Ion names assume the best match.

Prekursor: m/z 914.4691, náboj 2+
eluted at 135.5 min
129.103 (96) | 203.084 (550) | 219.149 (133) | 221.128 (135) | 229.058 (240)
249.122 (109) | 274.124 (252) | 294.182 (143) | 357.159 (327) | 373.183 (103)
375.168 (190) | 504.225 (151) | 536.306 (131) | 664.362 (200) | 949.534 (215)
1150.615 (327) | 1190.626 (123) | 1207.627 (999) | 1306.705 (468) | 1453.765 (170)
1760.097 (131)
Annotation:
y2 +FK: 294.182
y4 +EL: 536.306
y5 +Q: 664.362
y8 +TAI: 949.534
y10 +NS: 1150.615
y11 +G: 1207.627
y12 +V: 1306.705
y13 +F: 1453.765
b2 +MA: 203.084
b3 +A: 274.124
b4 +T: 375.168
y1-H2O: 129.103
b4-H2O: 357.159
b5-H2O: 504.225
int TF-CO: 221.128
int TF: 249.122
Possible sequences:
  MAATFVGNSTAIQELFK - very high, 99%
Mods: none
Molecular formula: C82H130N20O25S
Calculated mass: 1826.9237 Da
Mass error: -0.0 ppm
Bonds covered: 10 of 16
Precursor neutral mass: 1826.924 Da
Stretches of unproven order: M1-A2, N8-S9, T10-I12, E14-L15, F16-K17

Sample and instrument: The material is from Caenorhabditis elegans. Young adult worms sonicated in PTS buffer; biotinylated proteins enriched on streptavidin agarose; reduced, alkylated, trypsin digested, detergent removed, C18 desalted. Proteolytic enzyme: trypsin. The instrument in this experiment was Q Exactive HF; ions were fragmented by HCD.